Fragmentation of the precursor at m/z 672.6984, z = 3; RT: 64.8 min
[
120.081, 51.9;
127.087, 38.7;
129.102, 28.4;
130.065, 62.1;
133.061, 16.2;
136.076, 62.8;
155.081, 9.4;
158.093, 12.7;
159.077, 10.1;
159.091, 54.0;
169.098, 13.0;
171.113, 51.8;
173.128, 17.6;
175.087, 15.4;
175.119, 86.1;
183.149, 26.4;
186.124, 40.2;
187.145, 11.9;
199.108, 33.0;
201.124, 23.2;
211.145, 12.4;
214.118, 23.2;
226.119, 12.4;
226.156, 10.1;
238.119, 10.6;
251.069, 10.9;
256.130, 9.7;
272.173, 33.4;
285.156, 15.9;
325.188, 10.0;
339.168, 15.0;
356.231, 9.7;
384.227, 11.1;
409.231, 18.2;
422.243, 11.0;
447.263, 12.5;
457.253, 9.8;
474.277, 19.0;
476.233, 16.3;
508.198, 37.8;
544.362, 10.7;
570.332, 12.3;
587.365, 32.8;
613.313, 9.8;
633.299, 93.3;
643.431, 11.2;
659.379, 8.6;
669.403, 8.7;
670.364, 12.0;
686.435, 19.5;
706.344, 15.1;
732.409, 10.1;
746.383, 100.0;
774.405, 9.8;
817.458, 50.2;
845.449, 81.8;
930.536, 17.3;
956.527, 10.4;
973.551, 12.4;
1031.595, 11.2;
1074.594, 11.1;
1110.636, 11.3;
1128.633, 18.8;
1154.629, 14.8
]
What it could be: {"VRDFDLVPTGTEVLQK(carb)R": 0.90}
Chemical formula: C88H146N26O28
Mass error: -3.3 ppm
Bonds covered: 9 of 16
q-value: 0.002
Species: Salpingoeca rosetta
Measured neutral mass: 2015.073 Da
Residues the ladder does not order: V1-D5, G10-E12, Q15-K16
Matched peaks:
y1: 175.12
y3: 474.28
y4: 587.37
y5: 686.44
y8: 973.55
y9: 1074.59
b5: 633.30
b6: 746.38
b7: 845.45
y1-17: 158.09
y3-17: 457.25
y4-17: 570.33
y5-17: 669.40
y8-17: 956.53
y10-17: 1154.63
b2-17^2: 120.08
a7: 817.46
internal PTG-18: 238.12
internal PTG: 256.13

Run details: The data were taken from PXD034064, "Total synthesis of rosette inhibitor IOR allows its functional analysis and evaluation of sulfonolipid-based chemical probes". Proteins were cut into peptides with trypsin.